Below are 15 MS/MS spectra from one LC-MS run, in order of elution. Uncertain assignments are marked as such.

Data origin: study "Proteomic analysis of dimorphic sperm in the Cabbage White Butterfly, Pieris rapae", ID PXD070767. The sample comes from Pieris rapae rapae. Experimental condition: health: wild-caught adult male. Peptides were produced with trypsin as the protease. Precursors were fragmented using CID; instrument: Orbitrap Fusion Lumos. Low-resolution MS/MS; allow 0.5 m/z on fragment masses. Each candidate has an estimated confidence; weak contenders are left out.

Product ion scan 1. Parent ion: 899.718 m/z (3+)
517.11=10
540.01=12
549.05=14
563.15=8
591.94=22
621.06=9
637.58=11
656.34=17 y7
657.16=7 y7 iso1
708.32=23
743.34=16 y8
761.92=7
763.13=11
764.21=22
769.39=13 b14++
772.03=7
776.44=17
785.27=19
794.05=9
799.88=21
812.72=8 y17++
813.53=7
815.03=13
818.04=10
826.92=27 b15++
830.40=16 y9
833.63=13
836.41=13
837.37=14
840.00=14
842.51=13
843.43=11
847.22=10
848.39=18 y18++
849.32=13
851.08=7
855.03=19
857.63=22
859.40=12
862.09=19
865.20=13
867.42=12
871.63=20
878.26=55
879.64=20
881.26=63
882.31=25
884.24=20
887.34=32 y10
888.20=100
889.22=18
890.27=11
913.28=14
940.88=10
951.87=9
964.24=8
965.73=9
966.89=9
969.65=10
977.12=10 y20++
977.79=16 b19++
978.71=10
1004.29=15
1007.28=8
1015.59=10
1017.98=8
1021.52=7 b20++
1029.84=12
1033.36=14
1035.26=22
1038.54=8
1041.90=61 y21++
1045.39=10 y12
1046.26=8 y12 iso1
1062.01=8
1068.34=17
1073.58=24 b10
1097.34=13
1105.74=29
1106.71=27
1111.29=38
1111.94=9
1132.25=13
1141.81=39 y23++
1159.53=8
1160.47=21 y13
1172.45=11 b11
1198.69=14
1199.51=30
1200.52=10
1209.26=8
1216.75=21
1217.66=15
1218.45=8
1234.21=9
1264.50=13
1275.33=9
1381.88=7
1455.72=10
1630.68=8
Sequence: NGEDAEEKEAVVEDDSAGSSPNAAAGR + a sodium ion in place of a proton (+21.982 Da) (site open)
Confidence: 90%

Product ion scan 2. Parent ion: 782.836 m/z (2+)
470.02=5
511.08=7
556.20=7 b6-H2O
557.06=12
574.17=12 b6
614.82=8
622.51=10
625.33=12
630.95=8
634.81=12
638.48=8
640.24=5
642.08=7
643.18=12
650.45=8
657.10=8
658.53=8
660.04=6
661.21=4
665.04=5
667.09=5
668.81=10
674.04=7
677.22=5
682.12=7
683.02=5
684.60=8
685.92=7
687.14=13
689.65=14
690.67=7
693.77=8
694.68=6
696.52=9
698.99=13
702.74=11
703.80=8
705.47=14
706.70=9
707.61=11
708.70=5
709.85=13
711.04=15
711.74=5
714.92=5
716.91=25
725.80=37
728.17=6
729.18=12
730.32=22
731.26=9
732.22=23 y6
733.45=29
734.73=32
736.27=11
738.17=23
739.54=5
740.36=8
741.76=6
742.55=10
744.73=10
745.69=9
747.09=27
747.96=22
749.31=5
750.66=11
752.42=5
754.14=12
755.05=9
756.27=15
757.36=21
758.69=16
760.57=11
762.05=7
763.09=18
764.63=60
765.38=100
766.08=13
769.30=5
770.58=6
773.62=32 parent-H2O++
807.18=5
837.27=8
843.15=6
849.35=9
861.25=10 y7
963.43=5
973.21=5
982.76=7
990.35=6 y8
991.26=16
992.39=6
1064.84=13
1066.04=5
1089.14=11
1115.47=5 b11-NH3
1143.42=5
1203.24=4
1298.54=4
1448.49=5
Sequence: GSESNVEEGNEWAR picked at isotope +1
Confidence: 80%

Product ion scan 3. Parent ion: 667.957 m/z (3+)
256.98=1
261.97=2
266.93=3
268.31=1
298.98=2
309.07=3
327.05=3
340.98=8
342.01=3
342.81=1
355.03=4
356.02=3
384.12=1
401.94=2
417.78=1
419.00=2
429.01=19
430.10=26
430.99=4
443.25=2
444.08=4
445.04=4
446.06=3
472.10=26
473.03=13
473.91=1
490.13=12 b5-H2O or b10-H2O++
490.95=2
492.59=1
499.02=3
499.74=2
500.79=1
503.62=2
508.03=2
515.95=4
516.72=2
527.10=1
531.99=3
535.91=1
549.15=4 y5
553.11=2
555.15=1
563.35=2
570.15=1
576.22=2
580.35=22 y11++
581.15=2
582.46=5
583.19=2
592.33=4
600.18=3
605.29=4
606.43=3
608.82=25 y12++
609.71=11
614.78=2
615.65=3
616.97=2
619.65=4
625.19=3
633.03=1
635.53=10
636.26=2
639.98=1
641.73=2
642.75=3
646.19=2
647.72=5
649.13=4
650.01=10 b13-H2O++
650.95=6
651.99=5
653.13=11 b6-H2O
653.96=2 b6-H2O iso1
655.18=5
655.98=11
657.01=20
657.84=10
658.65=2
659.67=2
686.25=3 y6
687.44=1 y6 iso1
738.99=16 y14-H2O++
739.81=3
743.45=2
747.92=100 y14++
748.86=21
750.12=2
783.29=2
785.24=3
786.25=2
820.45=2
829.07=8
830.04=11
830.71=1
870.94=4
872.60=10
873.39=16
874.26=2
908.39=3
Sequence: EGASYYN[+0.9840]GPGGYVHGTESR
Confidence: 98%

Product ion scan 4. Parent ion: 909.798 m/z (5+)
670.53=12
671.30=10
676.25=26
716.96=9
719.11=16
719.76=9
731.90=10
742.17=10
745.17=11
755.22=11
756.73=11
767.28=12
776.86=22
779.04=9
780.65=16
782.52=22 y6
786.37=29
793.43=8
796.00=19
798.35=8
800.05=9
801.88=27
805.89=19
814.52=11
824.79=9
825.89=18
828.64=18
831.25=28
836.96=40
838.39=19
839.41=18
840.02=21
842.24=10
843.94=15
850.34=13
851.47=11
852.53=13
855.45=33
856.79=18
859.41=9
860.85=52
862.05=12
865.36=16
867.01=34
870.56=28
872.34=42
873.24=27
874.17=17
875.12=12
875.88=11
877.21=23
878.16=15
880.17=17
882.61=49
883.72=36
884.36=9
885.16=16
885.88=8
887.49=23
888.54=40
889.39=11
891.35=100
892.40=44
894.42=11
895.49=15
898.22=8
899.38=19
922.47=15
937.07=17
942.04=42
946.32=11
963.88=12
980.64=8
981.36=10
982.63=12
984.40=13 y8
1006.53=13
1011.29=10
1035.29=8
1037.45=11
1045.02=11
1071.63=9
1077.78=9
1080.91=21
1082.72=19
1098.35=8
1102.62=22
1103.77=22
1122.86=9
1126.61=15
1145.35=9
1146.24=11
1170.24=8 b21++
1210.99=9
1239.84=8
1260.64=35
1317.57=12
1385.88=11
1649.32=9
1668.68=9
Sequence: HSETTYVGPHAEQFQAKDPSQGLYC[+57.0215]HSDDSWSDAQC[+57.0215]IYK picked at isotope +2
Confidence: 55%

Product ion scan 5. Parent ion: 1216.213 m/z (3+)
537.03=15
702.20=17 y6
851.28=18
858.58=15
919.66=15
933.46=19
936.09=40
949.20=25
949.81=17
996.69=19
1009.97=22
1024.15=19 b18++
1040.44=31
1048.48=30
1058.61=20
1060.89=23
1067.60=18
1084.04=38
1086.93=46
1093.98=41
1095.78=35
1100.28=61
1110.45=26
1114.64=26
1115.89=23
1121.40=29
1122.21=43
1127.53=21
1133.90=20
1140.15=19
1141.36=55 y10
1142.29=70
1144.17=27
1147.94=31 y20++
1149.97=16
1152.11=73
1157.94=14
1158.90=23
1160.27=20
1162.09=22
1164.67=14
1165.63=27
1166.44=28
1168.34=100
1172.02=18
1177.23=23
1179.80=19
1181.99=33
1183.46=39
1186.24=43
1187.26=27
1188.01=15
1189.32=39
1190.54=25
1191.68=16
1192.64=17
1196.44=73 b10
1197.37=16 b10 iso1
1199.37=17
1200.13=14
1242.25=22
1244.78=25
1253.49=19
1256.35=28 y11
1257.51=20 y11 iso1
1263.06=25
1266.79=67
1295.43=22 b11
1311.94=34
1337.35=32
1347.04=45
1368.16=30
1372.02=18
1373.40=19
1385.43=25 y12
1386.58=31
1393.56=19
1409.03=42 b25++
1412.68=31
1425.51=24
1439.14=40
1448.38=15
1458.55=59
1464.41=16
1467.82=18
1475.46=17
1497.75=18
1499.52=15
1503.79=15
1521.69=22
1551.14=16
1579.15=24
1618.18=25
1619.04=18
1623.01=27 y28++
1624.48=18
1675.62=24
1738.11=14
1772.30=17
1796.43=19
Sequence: VEGDDKNFC[+57.0215]MVGSLYETTTLEDPDVQNNAQQK picked at isotope +1
Confidence: 45%
Next best: VEGDDKNFC[+57.0215]MVGSLYETTTLEDPDVQ[+0.9840]NNAQQK (15%); VEGDDKNFC[+57.0215]MVGSLYETTTLEDPDVQN[+0.9840]NAQQK (5%); VEGDDKNFC[+57.0215]MVGSLYETTTLEDPDVQNN[+0.9840]AQQK (5%)

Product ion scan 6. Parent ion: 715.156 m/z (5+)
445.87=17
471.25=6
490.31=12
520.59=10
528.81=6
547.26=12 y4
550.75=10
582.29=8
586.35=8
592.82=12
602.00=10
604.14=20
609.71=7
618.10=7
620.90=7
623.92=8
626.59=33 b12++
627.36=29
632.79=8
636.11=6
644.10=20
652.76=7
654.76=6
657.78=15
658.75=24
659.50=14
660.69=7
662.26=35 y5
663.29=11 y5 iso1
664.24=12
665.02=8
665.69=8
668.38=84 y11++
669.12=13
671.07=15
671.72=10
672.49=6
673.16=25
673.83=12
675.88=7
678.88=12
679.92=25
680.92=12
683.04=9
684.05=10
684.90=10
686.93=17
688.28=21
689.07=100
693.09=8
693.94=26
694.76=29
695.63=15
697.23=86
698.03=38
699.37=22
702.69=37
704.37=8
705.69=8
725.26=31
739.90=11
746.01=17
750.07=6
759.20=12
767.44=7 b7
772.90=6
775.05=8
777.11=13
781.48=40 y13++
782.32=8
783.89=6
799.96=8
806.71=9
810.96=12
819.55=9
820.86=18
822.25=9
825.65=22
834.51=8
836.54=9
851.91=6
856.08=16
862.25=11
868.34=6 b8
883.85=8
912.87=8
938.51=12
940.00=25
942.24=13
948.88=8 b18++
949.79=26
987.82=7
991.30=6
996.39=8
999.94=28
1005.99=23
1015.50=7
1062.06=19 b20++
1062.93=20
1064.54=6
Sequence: WSFDGSSTGQAKPEDSDTLLIPSAVYRDPFRK picked at isotope +1
Confidence: 80%

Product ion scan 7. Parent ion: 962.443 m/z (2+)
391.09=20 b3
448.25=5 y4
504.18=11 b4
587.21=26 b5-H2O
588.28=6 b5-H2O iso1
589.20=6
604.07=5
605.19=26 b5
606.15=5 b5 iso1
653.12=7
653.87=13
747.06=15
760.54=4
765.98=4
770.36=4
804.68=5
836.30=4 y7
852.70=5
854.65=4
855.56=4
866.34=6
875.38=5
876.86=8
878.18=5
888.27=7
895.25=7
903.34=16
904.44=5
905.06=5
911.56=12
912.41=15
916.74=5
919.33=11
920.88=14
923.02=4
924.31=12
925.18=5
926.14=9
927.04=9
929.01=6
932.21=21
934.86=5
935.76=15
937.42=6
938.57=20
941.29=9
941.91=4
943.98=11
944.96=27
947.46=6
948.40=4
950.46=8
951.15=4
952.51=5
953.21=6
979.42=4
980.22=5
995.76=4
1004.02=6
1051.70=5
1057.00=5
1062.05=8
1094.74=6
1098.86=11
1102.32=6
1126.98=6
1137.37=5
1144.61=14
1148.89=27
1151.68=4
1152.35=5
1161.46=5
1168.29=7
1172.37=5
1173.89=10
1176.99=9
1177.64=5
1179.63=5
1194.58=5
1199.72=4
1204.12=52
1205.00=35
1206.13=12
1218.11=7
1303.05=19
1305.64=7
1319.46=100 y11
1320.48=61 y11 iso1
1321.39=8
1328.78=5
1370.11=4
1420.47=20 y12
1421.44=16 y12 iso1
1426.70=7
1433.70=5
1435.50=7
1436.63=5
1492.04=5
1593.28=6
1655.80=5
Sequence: [+57.0215]-FADLTPEEQEQMMGLK
Confidence: 40%

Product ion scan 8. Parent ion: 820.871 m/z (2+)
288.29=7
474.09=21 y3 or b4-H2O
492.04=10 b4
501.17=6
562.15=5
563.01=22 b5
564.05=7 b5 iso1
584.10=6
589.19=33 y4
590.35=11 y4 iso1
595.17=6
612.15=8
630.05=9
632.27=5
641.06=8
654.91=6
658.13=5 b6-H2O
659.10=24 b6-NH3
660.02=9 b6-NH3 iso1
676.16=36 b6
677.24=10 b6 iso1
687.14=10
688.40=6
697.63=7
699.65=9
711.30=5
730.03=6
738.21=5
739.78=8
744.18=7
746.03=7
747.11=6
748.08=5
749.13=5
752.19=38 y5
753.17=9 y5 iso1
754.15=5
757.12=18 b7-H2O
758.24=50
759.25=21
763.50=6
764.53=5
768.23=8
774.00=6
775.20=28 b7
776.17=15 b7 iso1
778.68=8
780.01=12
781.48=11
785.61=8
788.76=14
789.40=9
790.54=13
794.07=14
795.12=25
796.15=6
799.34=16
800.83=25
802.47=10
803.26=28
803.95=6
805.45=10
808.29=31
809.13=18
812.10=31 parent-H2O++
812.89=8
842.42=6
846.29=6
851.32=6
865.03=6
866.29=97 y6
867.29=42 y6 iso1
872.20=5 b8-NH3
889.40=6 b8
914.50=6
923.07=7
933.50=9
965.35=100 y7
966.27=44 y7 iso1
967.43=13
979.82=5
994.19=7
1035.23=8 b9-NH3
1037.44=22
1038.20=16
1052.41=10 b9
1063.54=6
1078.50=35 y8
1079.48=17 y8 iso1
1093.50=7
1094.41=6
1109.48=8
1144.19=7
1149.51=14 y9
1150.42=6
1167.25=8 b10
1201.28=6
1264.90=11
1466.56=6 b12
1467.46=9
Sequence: M[+15.9949]N[+0.9840]NDALVNYDWLR
Confidence: 60%
Next best: M[+15.9949]NN[+0.9840]DALVNYDWLR (35%)
The site of the modification is ambiguous.

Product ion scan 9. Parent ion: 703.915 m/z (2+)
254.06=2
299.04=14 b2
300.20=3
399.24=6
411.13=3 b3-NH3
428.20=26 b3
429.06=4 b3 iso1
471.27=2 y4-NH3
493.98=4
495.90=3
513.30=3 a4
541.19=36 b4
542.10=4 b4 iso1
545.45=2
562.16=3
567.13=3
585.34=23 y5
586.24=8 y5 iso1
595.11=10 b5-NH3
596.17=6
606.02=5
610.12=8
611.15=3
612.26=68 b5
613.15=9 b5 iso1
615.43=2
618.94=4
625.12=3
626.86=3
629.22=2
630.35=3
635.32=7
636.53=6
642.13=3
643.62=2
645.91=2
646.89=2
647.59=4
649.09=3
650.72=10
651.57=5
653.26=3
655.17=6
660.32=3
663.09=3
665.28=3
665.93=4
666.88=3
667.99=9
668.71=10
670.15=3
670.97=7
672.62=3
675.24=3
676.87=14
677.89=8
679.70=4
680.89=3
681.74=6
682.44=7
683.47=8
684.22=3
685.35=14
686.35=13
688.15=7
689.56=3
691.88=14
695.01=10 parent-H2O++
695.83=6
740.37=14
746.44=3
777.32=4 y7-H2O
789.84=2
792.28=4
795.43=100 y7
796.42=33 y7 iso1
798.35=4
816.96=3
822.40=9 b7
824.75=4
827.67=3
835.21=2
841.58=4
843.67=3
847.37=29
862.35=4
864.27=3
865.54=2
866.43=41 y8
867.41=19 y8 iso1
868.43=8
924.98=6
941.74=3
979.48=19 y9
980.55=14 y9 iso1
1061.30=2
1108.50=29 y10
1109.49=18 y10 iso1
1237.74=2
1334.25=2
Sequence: [+57.0215]-LQELAPIPDLLK
Confidence: 75%

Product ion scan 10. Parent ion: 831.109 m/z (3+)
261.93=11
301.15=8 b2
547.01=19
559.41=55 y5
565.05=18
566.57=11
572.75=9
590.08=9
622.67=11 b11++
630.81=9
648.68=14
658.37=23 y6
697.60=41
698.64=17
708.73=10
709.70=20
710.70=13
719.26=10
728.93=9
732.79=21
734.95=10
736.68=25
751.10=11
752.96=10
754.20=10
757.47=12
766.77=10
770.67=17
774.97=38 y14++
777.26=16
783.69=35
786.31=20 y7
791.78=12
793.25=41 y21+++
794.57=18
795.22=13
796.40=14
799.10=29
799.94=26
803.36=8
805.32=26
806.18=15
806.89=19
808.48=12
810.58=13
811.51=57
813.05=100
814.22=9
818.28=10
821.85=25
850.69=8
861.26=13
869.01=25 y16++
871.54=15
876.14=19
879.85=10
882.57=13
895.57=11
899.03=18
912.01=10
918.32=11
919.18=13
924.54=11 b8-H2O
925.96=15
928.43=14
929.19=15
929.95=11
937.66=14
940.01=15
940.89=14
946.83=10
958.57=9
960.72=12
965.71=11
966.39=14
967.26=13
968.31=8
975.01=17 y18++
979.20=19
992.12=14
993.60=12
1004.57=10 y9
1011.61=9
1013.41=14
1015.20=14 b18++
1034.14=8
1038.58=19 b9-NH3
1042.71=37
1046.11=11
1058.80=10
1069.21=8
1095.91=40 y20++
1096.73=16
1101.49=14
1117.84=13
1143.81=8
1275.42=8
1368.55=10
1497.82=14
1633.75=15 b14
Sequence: NWQLLVSTLTSDKFAQVPVMGR picked at isotope +1
Confidence: 99%

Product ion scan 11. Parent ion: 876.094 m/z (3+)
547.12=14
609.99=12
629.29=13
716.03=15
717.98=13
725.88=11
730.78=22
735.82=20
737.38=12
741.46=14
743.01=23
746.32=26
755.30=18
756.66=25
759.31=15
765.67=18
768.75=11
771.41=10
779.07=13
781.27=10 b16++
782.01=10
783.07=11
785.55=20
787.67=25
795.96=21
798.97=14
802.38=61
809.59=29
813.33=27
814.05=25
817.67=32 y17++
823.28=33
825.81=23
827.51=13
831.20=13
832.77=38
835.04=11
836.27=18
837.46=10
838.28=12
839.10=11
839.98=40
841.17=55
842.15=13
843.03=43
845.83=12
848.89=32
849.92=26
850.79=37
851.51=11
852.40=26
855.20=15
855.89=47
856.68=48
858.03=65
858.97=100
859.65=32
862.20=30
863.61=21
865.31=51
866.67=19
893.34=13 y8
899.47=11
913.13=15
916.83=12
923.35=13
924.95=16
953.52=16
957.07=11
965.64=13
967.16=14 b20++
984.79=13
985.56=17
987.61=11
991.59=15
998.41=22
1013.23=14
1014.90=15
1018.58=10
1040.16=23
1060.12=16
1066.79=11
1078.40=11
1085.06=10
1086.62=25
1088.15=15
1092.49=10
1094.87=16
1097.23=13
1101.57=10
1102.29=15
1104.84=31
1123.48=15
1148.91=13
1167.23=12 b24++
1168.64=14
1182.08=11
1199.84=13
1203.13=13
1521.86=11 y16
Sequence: [+57.0215]-LYGGDPANFLDVGGGATAQAVTEAFK
Confidence: 40%

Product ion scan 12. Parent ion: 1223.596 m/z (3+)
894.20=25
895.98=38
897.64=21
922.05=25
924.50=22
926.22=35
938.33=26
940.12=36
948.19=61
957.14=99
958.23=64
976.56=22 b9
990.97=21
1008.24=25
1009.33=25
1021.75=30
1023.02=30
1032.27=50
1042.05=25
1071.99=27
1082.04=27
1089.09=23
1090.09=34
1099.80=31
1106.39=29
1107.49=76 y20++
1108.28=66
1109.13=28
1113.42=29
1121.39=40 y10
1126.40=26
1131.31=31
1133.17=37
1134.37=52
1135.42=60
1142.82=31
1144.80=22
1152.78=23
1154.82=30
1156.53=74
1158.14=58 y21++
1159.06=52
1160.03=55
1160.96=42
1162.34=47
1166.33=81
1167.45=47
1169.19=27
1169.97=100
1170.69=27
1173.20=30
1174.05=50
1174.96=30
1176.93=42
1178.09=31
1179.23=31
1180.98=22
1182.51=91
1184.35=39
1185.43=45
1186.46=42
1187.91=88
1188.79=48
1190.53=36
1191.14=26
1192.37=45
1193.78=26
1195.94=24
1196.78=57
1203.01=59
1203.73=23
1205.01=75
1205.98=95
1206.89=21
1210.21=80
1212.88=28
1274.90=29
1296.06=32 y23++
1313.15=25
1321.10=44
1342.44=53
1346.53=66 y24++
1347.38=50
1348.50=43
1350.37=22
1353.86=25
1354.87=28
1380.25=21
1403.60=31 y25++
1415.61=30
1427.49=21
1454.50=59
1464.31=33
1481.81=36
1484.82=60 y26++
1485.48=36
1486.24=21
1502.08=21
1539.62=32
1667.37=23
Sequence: DANTQAVYITFETPEQAQQAINLLNGFELEGSR picked at isotope +1
Confidence: 50%

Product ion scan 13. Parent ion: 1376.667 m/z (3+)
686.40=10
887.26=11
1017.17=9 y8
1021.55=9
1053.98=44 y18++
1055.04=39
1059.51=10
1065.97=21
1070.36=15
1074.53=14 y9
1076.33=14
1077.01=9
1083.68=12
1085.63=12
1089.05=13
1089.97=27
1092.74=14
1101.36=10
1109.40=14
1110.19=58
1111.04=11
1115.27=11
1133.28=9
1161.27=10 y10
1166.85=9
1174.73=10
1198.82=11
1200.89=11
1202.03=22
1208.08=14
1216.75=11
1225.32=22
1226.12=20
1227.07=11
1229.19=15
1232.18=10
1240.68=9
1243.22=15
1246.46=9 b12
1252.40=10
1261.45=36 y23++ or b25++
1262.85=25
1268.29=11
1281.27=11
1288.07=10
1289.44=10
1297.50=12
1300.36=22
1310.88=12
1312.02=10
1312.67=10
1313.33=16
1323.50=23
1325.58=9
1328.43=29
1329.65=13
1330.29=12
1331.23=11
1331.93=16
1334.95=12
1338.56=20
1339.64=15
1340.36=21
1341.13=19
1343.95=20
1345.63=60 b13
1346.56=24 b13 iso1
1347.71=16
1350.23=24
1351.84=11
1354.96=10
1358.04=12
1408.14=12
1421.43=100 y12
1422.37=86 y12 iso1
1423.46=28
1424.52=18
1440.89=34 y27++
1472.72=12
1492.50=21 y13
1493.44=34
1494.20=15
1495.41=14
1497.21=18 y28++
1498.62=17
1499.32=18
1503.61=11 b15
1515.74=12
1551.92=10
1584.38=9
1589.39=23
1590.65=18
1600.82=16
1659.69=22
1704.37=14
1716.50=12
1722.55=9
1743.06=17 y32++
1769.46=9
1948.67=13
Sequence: LTDAGAINYTIIVSATASDAAPLQYLAPYSGC[+57.0215]AMGEFFR picked at isotope +2
Confidence: 80%
Next best: LTDAGAIN[+0.9840]YTIIVSATASDAAPLQYLAPYSGC[+57.0215]AMGEFFR picked at isotope +1 (10%)
The 1 Da shift has two readings: isotope or deamidation.

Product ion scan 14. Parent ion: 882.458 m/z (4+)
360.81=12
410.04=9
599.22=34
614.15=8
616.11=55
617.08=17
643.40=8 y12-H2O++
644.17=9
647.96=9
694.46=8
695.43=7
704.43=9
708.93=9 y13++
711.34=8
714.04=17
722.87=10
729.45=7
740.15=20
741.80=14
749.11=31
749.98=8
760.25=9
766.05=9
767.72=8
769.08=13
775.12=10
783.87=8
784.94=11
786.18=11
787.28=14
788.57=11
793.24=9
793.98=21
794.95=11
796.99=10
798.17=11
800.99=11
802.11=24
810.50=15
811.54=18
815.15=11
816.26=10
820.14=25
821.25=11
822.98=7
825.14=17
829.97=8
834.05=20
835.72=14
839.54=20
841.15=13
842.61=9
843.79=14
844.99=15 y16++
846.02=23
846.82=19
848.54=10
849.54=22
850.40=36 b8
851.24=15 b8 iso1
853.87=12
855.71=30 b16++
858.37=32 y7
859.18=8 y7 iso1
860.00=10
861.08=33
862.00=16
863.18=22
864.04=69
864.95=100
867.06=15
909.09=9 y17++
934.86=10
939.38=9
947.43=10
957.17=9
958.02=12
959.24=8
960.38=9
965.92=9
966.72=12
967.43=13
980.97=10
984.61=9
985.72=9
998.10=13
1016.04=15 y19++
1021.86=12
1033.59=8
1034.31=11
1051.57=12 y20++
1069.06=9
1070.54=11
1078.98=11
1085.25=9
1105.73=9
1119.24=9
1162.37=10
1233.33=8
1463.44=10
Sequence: IQSVPLVIGQFLEAVDQNTGIVGSTTGSNYYVR picked at isotope +1
Confidence: 55%
Next best: IQSVPLVIGQ[+0.9840]FLEAVDQNTGIVGSTTGSNYYVR (10%)

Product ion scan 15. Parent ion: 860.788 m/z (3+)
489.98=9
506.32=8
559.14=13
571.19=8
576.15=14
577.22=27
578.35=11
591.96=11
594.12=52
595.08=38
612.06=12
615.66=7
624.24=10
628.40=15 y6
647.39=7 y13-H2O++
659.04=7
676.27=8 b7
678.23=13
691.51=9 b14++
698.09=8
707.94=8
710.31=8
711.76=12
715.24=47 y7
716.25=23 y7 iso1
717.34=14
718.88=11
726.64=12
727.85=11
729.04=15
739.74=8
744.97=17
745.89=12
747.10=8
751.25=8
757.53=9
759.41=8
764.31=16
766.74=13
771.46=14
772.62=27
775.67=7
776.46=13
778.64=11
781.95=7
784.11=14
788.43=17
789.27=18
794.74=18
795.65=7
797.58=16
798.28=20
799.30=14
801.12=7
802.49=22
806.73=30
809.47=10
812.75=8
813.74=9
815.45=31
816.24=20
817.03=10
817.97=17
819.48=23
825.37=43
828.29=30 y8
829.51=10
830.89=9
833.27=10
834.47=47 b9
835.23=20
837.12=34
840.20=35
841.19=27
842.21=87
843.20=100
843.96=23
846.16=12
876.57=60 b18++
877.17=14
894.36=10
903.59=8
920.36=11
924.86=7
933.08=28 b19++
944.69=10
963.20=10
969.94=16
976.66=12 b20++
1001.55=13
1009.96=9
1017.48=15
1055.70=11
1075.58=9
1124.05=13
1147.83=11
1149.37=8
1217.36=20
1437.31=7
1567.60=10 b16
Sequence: TGVYLAASASAEFIADIALSPLEAAK picked at isotope +1
Confidence: 90%